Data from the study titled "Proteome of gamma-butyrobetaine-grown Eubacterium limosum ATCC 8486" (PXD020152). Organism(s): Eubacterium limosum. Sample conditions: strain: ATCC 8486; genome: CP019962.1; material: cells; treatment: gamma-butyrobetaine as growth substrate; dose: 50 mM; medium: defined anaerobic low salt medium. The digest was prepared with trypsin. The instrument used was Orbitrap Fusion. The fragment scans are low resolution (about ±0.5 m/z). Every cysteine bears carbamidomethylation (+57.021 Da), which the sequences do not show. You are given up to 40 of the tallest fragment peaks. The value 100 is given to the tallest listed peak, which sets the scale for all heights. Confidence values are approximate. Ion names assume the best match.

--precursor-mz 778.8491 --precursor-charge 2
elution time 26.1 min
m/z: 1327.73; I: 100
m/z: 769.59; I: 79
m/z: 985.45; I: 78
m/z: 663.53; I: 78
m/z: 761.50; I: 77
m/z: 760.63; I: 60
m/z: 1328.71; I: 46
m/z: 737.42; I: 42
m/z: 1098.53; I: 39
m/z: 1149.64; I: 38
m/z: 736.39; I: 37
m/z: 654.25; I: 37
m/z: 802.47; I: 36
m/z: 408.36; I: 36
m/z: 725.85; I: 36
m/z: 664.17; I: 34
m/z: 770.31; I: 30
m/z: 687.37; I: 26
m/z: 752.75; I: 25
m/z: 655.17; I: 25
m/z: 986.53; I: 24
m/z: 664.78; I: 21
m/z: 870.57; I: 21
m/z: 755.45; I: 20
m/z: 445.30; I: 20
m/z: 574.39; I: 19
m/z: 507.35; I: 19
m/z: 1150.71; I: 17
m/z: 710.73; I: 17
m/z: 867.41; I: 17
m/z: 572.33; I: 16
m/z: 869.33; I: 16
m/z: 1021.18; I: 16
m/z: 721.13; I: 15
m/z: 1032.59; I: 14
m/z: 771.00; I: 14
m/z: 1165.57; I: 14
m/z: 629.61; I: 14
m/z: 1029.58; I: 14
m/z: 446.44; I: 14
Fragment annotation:
408.36 y3
507.35 y4
654.25 y5
755.45 y6
870.57 y7
985.45 y8
1098.53 y9
1327.73 y11
572.33 b5
687.37 b6
802.47 b7
1149.64 b10
1032.59 b9-H2O
769.59 precursor-H2O 2+
986.53 y8 M+1
1150.71 b10 M+1
1328.71 y11 M+1
Suggested sequence: TQNDIDDTFVCTK [confident, 99%]
Mods: only the fixed ones; Calculated monoisotopic mass: 1555.6824 Da; Precursor mass error: +0.8 ppm; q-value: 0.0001; From protein: Uncharacterized protein (B2M23_00660, A0AAC9QR19); Location: 326-338; Precursor neutral mass: 1555.684 Da; Order not fixed by the main ion series: T1-Q2, N3-D4, C11-K13